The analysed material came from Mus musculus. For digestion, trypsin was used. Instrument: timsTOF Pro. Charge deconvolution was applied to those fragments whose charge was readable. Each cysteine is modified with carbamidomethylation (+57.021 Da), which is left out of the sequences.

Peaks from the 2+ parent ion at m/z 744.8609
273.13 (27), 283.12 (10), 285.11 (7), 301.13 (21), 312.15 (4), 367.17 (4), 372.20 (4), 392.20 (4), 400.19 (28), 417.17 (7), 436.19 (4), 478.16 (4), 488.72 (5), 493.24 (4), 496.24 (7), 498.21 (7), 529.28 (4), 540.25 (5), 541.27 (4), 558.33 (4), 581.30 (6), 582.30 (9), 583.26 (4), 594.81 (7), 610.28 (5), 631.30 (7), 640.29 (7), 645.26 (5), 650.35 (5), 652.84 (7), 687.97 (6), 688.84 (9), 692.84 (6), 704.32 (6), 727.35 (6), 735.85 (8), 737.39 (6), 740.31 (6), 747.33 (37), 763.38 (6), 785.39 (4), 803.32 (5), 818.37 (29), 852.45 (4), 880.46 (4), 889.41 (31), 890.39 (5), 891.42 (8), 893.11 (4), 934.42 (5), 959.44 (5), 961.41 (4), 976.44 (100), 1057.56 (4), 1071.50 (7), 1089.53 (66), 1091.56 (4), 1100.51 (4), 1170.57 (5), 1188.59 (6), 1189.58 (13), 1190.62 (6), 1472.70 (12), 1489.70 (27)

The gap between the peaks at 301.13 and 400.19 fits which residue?
The spacing comes out at 99.06. That corresponds to valine (V), residue mass 99.07.

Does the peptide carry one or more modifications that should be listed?
None.

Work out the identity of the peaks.
976.44 is y8, 1089.53 is y9, 747.33 is y5, 889.41 is y7, 818.37 is y6, 400.19 is b3, 273.13 is a2, 301.13 is b2, 283.12 is b2-H2O, 582.30 is b5-H2O, 735.85 is precursor-H2O 2+, 1071.50 is y9-H2O, 594.81 is y10 2+, 1188.59 is y10, 1170.57 is y10-H2O, 488.72 is y8 2+, 610.28 is y4, 372.20 is a3, 367.17 is int SAAH

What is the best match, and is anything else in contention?
NWVLSAAHCFQR
Estimated confidence: 99%

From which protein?
Serine protease 40 (Prss40, A6H6T1), residues 102 to 113.